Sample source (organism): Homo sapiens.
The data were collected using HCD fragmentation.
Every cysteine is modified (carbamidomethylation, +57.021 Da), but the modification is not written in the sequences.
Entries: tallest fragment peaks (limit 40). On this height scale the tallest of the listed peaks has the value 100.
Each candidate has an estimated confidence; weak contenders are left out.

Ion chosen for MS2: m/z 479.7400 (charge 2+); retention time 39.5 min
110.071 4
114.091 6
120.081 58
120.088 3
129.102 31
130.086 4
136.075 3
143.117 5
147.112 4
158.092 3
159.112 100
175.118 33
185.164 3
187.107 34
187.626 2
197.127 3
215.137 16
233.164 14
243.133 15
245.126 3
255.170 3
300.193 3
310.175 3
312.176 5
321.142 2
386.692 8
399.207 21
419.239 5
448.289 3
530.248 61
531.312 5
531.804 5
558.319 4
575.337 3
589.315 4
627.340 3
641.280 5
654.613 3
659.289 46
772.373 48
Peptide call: SVLEMSHR (confidence 99%)
Modifications: none; Share of listed intensity explained: 69%; Cleavages seen: 6 of 7; Measured neutral mass: 957.465 Da
What each peak is: [(175.118, "y1"), (312.176, "y2"), (399.207, "y3"), (530.248, "y4"), (659.289, "y5"), (772.373, "y6"), (386.692, "y6++"), (187.107, "b2"), (300.193, "b3"), (158.092, "y1-NH3"), (641.280, "y5-H2O"), (321.142, "y5-H2O++"), (159.112, "a2"), (215.137, "int. LE-CO"), (243.133, "int. LE"), (110.071, "imm. H")]